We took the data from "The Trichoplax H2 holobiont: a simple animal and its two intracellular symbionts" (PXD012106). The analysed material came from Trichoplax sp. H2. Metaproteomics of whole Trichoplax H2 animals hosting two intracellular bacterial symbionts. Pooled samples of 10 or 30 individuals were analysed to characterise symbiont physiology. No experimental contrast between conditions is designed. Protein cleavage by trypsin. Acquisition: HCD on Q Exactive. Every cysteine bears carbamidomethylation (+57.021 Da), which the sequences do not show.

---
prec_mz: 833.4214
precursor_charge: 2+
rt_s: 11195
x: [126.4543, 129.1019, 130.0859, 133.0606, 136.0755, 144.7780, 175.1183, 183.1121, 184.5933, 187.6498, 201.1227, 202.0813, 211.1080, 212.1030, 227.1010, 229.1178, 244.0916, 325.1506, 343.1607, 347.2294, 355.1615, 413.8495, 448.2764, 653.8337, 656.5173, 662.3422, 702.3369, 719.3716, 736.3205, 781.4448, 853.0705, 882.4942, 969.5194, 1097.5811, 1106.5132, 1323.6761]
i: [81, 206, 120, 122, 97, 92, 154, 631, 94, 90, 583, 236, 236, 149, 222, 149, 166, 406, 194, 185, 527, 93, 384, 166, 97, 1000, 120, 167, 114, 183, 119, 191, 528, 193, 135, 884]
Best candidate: EVNPEQSTGYLTSLK (0.99)
Formula: C72H116N18O27
Theoretical neutral mass: 1664.8257 Da
Error: +1.5 ppm
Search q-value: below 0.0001
Protein: Ras-GAP domain-containing protein (TRIADDRAFT_37304, B3RR54)
Location: 625-639
Fragment annotation: 347.23 = y3; 448.28 = y4; 781.44 = y7; 882.49 = y8; 969.52 = y9; 1097.58 = y10; 1323.68 = y12; 662.34 = y12++; 229.12 = b2; 343.16 = b3; 129.10 = y1-H2O; 130.09 = y1-NH3; 653.83 = y12-NH3++; 211.11 = b2-H2O; 325.15 = b3-H2O; 201.12 = a2; 212.10 = NP internal; 227.10 = PE internal; 355.16 = PEQ internal; 136.08 = immonium Y